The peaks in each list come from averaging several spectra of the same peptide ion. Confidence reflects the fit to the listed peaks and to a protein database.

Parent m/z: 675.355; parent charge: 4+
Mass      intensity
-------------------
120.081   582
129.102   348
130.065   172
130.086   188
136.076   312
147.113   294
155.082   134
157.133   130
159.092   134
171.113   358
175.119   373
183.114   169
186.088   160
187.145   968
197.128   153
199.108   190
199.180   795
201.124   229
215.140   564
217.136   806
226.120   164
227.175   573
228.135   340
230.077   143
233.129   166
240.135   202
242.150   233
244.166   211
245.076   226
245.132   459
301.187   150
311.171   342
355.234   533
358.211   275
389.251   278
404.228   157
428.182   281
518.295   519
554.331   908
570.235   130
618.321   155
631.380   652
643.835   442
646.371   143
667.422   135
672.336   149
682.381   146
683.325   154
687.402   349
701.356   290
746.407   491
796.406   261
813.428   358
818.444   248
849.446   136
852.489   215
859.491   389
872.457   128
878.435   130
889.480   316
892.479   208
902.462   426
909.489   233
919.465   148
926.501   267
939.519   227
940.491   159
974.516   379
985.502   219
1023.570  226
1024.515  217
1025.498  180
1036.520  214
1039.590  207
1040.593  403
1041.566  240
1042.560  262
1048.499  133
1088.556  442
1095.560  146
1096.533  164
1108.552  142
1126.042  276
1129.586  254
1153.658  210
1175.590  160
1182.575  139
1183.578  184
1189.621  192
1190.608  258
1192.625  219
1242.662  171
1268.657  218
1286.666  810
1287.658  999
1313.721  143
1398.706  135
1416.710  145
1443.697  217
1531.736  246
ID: LLQVGGNM(ox)LLLDEPTNDLDIETLR - confident, 98%
Modified residues: oxidation on M8; Elemental formula: C116H196N30O41S; Explained intensity: 28%; Bond coverage: 11 of 23; From protein: Energy-dependent translational throttle protein EttA (ettA, P0A9W3); Location: 458-481; Order taken from the database: V4-E13, P14-T15, T22-L23
Peak annotations:
175.119  y(1)+
199.180  a(2)+
227.175  b(2)+
355.234  b(3)+
389.251  y(3)+
428.182  PTND internal
518.295  y(4)+
631.380  y(5)+
643.835  y(11)++
746.407  y(6)+
859.491  y(7)+
974.516  y(8)+
1088.556  y(9)+
1268.657  y(11)-H2O+
1286.666  y(11)+
1287.658  y(11)+ isotope

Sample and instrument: This one is from Escherichia coli. Tandem mass spectra were obtained by HCD.